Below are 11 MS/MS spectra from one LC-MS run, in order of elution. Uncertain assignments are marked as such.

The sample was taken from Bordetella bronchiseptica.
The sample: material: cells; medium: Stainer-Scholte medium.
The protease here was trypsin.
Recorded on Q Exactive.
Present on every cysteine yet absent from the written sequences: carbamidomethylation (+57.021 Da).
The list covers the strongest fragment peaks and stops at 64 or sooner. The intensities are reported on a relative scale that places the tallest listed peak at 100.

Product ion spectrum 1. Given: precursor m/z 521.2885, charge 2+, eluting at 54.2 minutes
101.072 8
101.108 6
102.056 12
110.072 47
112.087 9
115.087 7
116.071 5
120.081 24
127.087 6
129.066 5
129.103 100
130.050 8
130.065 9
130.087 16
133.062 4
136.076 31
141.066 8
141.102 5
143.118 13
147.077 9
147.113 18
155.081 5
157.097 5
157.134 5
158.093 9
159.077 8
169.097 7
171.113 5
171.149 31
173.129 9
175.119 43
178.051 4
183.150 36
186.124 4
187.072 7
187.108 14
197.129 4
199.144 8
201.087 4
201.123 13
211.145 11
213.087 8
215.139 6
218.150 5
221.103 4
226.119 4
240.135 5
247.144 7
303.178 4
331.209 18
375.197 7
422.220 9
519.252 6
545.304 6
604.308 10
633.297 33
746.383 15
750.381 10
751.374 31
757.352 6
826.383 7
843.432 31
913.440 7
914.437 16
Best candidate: VVPLNSQ(+0.98)QR
ID confidence: 80%
Alternative assignments: VVPLNSQQ(+0.98)R (10%); VVPLN(+0.98)SQQR (5%)
Too few site-determining ions to place the modification firmly.
Identified fragments (first sequence):
  101.07 imm. Q
  112.09 imm. R-NH3
  158.09 y1-NH3
  171.15 a2
  175.12 y1
  199.14 b2
  303.18 y2
  422.22 y7^2
  519.25 y4
  633.30 y5
  746.38 y6
  843.43 y7

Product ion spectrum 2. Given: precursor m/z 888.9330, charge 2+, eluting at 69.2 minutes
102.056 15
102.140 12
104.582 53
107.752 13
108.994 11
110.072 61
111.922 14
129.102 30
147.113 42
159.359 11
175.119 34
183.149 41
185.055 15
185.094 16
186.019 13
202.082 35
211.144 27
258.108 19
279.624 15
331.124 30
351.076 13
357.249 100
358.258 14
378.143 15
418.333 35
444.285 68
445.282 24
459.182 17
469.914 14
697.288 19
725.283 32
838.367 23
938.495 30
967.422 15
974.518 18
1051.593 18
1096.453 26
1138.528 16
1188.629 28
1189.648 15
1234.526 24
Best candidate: SNEQEHIEEHVSPIK at M+1
ID confidence: 99%
Mods: none | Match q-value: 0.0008
Identified fragments:
  102.06 imm. E
  110.07 imm. H
  129.10 y1-H2O
  147.11 y1
  183.15 int. PI-CO
  185.06 b2-NH3
  185.09 int. SP
  202.08 b2
  211.14 int. PI
  258.11 int. EQ
  331.12 b3
  357.25 y3
  444.29 y4
  459.18 b4
  697.29 a6
  725.28 b6
  838.37 b7
  938.50 y8
  967.42 b8
  1096.45 b9
  1188.63 y10

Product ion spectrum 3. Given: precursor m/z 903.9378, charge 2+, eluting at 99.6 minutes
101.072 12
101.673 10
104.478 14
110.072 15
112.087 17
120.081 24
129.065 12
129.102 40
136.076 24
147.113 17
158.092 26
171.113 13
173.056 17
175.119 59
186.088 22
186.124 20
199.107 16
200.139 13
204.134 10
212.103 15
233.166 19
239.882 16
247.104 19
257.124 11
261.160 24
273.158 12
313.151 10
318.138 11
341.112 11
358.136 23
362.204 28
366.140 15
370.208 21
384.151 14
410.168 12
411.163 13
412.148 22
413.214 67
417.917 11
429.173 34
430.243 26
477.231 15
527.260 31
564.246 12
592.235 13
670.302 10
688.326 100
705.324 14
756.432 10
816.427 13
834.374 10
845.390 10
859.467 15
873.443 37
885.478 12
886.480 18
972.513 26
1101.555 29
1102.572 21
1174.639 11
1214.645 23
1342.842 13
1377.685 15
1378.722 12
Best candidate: QGNYLQGM(+15.99)TGHEVAVGK at M+2
ID confidence: 20%
Alternative assignments: KQCSSLQTAIADAEQR at M+1 (5%); something unlisted (75%)
Another sequence also explains some of the peaks.
Identified fragments (first sequence):
  101.07 a1
  110.07 imm. H
  129.10 y1-H2O
  136.08 imm. Y
  147.11 y1
  158.09 a2
  186.09 b2
  186.12 y2-H2O
  204.13 y2
  1101.56 y11

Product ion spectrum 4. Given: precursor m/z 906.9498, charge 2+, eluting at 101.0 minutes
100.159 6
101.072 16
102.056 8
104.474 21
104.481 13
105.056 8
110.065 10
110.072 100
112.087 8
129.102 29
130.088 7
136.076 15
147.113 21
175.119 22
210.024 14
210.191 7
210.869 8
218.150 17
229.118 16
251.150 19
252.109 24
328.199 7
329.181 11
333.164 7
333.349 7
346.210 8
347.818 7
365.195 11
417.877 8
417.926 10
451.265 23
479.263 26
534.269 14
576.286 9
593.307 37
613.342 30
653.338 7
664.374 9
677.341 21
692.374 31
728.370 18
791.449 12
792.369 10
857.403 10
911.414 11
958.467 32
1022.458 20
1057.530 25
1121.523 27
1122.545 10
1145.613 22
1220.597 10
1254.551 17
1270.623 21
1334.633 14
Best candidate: VELHNVVTEN(+0.98)GVAQM(+15.99)R
ID confidence: 98%
Mods: deamidation on N10 and oxidation on M15 | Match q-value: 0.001
Identified fragments:
  101.07 imm. Q
  102.06 imm. E
  110.07 imm. H
  112.09 imm. R-NH3
  175.12 y1
  229.12 b2
  365.20 int. LHN
  451.27 a4
  479.26 b4
  593.31 b5
  613.34 y6-CH4SO
  664.37 a6
  677.34 y6
  692.37 b6
  728.37 y7-CH4SO
  791.45 b7
  792.37 y7
  958.47 y9-CH4SO
  1022.46 y9
  1057.53 y10-CH4SO
  1121.52 y10
  1220.60 y11
  1334.63 y12

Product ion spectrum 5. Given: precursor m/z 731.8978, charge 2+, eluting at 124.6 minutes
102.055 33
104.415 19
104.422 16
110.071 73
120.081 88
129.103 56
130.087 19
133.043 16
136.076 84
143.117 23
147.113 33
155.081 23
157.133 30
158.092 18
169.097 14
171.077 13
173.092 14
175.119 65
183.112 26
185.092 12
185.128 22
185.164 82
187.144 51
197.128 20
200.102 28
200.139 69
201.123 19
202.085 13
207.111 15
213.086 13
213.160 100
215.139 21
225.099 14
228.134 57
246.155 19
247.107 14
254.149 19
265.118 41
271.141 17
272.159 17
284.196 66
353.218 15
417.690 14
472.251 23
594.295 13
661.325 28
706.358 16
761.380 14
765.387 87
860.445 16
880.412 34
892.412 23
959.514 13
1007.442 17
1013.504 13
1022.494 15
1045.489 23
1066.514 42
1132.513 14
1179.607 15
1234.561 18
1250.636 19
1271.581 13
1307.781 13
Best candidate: VLALSVDPVD(-18.01)SHTK
ID confidence: 85%
Alternative assignments: something unlisted (15%)
Mods: dehydration on D10 | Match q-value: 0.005
Identified fragments:
  110.07 imm. H
  129.10 y1-H2O
  130.09 y1-NH3
  147.11 y1
  185.16 a2
  213.16 b2
  254.15 int. ALS-H2O
  272.16 int. ALS
  284.20 b3
  472.25 y4
  765.39 y7
  880.41 y8
  1066.51 y10
  1179.61 y11
  1250.64 y12

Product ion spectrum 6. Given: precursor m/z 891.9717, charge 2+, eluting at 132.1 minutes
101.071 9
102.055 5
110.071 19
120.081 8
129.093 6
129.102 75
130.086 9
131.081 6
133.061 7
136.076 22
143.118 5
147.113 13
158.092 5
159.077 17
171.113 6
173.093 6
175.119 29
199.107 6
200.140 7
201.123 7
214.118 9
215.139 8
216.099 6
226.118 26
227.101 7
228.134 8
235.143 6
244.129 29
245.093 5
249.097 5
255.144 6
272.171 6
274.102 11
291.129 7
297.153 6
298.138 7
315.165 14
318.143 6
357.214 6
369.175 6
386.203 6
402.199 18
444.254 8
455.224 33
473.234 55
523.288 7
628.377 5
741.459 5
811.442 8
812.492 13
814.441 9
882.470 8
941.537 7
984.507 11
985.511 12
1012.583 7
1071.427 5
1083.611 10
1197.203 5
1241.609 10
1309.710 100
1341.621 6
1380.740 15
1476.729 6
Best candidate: SADKAPEAAEALAITAPR at M+1
ID confidence: 99%
Mods: none | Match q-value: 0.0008
Identified fragments:
  102.06 imm. E
  131.08 a2
  158.09 y1-NH3
  159.08 b2
  173.09 int. TA
  175.12 y1
  199.11 int. PE-CO
  200.14 int. KA
  215.14 int. IT
  227.10 int. PE
  244.13 int. DK
  255.14 y2-NH3
  272.17 y2
  274.10 b3
  298.14 int. APE
  315.17 int. ADK
  357.21 int. AITA
  369.18 int. APEA
  386.20 int. ADKA
  402.20 b4
  444.25 y4
  455.22 b5-H2O
  473.23 b5
  628.38 y6
  741.46 y7
  812.49 y8
  882.47 precursor-H2O^2
  941.54 y9
  1012.58 y10
  1083.61 y11
  1309.71 y13
  1380.74 y14

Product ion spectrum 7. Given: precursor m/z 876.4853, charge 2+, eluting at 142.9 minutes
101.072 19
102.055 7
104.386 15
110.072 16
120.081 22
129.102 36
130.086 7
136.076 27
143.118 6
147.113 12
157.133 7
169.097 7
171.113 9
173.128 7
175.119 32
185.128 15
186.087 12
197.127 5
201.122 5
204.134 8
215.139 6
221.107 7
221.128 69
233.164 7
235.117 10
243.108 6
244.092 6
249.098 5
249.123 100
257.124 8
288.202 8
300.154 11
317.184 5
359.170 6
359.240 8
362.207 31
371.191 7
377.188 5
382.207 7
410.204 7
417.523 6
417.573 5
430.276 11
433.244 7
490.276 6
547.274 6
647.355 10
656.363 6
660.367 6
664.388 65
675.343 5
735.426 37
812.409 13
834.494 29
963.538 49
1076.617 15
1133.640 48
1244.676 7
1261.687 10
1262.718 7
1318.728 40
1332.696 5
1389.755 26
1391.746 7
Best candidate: TFIAGQGIEVAPHAAIR at M+1
ID confidence: 99%
Mods: none | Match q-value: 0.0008
Identified fragments:
  101.07 imm. Q
  102.06 imm. E
  110.07 imm. H
  120.08 imm. F
  143.12 int. GI-CO
  157.13 int. IA-CO
  169.10 int. AP
  171.11 int. GI
  175.12 y1
  185.13 int. IA
  186.09 int. GQ
  221.13 a2
  235.12 int. PH
  243.11 int. GQG
  249.12 b2
  257.12 int. AGQ
  288.20 y2
  300.15 int. GIE
  359.24 y3
  362.21 b3
  430.28 y4
  433.24 b4
  490.28 int. PHAAI
  647.36 y6-NH3
  664.39 y6
  675.34 b7
  735.43 y7
  834.49 y8
  963.54 y9
  1076.62 y10
  1133.64 y11
  1244.68 y12-NH3
  1261.69 y12
  1318.73 y13
  1389.76 y14

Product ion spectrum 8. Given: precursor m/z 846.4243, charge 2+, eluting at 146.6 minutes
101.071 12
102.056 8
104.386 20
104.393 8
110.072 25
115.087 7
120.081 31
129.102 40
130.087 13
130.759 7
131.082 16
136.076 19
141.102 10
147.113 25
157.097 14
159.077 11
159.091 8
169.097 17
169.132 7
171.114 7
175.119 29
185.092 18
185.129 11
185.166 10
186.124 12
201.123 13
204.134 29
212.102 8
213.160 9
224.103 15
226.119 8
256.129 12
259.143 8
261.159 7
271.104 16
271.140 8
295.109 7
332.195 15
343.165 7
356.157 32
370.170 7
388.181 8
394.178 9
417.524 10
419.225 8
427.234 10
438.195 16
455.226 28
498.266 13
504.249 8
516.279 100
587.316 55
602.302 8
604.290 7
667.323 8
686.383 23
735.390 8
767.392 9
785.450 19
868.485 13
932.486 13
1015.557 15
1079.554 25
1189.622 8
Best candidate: SAPSGNVFM(+15.99)VVAPSGAGK
ID confidence: 99%
Mods: oxidation on M9 | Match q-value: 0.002
Identified fragments:
  120.08 imm. F
  129.10 y1-H2O
  130.09 y1-NH3
  131.08 a2
  141.10 int. AP-CO
  147.11 y1
  157.10 int. PS-CO
  159.08 b2
  169.10 int. AP
  171.11 int. VA
  185.09 int. PS
  186.12 y2-H2O
  204.13 y2
  256.13 b3
  271.14 int. GNV
  295.11 int. FM(+15.99)
  332.20 y4
  343.17 b4
  356.16 int. PSGN
  370.17 int. PSGAG
  394.18 int. VFM(+15.99)
  419.23 y5
  455.23 int. PSGNV
  498.27 y6-H2O
  516.28 y6
  587.32 y7
  686.38 y8
  735.39 y16-CH4SO^2
  767.39 y16^2
  785.45 y9
  868.49 y10-CH4SO
  932.49 y10
  1015.56 y11-CH4SO
  1079.55 y11

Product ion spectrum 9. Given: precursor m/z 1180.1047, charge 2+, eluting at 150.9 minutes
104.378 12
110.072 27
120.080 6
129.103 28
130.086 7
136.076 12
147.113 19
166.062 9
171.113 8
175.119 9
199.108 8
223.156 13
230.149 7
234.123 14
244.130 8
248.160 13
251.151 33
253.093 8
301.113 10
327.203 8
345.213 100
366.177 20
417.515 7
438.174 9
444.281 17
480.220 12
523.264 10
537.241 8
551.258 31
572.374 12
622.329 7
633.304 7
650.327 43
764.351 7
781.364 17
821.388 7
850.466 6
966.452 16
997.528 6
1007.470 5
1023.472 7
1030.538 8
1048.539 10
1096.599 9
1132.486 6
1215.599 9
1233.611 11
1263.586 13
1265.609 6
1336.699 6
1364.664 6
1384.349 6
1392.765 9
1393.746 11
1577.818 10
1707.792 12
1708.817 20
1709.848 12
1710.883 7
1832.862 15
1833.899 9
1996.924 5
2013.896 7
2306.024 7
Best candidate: LHDNAVMGQGPLQFYDKVPTK at M+1
ID confidence: 95%
Alternative assignments: LHDNAVMGQGPLQ(+0.98)FYDKVPTK (5%)
Either deamidation, or the instrument picked a heavier isotope.
Mods: none | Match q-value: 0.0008
Identified fragments (first sequence):
  110.07 imm. H
  120.08 imm. F
  129.10 y1-H2O
  130.09 y1-NH3
  136.08 imm. Y
  147.11 y1
  171.11 int. AV
  199.11 int. PT
  223.16 a2
  230.15 y2-H2O
  244.13 int. DK
  248.16 y2
  251.15 b2
  253.09 int. HD
  301.11 int. DNA
  327.20 y3-H2O
  345.21 y3
  366.18 b3
  438.17 int. HDNA
  444.28 y4
  480.22 b4
  523.26 a5
  551.26 b5
  572.37 y5
  622.33 a6
  633.30 b6-NH3
  650.33 b6
  781.36 b7
  850.47 y7
  966.45 b9
  997.53 y8
  1023.47 b10
  1215.60 b12-H2O
  1233.61 b12
  1392.77 y12
  1577.82 y14

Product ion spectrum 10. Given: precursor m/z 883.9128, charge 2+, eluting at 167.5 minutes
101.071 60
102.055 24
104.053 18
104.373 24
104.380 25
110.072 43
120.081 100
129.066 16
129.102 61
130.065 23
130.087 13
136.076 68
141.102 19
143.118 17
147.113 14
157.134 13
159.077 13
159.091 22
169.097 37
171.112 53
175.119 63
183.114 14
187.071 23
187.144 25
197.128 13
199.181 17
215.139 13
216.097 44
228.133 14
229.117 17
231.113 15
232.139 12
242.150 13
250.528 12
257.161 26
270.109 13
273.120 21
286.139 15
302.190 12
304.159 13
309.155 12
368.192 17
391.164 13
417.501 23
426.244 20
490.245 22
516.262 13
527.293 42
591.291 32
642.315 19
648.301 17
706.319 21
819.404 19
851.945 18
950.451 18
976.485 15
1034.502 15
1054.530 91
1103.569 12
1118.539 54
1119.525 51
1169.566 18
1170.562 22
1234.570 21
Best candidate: LGSQFDPAMIDTPAM(+15.99)R at M+1
ID confidence: 99%
Mods: oxidation on M15 | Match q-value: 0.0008
Identified fragments:
  101.07 imm. Q
  104.05 imm. M
  120.08 imm. F
  143.12 a2
  171.11 b2
  175.12 y1
  273.12 int. GSQ
  368.19 b4-H2O
  391.16 int. QFD
  426.24 y4-CH4SO
  490.25 y4
  527.29 y5-CH4SO
  591.29 y5
  648.30 b6
  706.32 y6
  819.40 y7
  950.45 y8
  1054.53 y10-CH4SO
  1118.54 y10
  1169.57 y11-CH4SO
  1170.56 y11-CH4SO M+1

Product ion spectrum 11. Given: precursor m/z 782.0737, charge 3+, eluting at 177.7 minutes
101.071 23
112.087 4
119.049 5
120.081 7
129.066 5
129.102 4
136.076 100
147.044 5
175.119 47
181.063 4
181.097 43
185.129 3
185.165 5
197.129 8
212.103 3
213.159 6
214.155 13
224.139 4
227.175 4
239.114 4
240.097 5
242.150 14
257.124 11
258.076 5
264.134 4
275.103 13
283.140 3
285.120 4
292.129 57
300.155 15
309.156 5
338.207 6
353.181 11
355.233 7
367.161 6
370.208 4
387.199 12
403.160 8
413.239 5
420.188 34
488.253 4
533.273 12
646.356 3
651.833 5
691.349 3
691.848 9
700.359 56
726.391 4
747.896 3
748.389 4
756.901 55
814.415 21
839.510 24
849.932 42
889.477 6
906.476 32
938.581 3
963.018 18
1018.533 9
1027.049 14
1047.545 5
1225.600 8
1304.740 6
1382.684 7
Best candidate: YQQLLADLPGGACTVTVR(+14.02)PDR
ID confidence: 40%
Alternative assignments: something unlisted (60%)
Identified fragments:
  101.07 imm. Q
  112.09 imm. R-NH3
  129.07 int. GA
  136.08 imm. Y
  175.12 y1
  185.13 int. LA
  212.10 int. PGG
  214.16 int. QL-CO
  227.18 int. LL
  242.15 int. QL
  257.12 int. QQ
  264.13 a2
  275.10 b2-NH3
  283.14 int. PGGA
  292.13 b2
  300.16 int. LAD
  355.23 int. QLL
  370.21 int. QQL
  387.20 y3
  403.16 b3-NH3
  413.24 int. LLAD
  420.19 b3
  533.27 b4
  646.36 b5
  651.83 y12^2
  691.35 y13-H2O^2
  691.85 y13-NH3^2
  700.36 y13^2
  747.90 y14-H2O^2
  748.39 y14-NH3^2
  756.90 y14^2
  814.42 y15^2
  849.93 y16^2
  906.48 y17^2
  963.02 y18^2
  1018.53 y19-NH3^2
  1027.05 y19^2
  1382.68 y13-NH3